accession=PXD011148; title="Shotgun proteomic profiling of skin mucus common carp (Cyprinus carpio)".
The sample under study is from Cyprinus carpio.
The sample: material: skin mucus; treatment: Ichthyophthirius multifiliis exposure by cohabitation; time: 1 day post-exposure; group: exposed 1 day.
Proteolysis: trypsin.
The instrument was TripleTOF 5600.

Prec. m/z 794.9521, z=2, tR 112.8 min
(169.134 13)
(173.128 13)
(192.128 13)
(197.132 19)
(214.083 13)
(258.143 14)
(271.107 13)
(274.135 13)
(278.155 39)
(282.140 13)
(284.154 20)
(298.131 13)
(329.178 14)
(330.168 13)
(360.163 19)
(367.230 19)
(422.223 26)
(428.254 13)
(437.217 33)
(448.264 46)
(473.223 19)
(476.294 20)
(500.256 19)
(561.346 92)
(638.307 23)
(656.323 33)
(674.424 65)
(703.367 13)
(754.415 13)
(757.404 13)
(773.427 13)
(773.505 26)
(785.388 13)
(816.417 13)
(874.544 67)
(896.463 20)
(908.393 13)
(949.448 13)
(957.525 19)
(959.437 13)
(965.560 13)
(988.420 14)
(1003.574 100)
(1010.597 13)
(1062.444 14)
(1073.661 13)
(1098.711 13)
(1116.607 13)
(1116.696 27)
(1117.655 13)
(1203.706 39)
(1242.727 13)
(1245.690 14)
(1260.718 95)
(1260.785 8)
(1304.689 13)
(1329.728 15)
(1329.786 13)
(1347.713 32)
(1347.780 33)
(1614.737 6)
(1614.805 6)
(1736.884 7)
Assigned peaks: 278.155: y2 +MK | 448.264: y4 +GL | 561.346: y5 +L | 674.424: y6 +I | 773.505: y7 +V | 874.544: y8 +T | 1003.574: y9 +E | 1203.706: y11 +SL | 1260.718: y12 +G | 1347.780: y13 +S | 329.178: b4 | 816.417: b9 | 1242.727: y12-H2O | 1329.728: y13-H2O | 330.168: int(SLE)
Possible peptides:
#1 GALSGSLETVILGLMK, probability 99%
Modifications: none | Explained intensity: 47% | Backbone bonds with an ion: 10 of 15 | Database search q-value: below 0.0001 | Residues the ladder does not order: G1-L3, S6-L7, G13-L14, M15-K16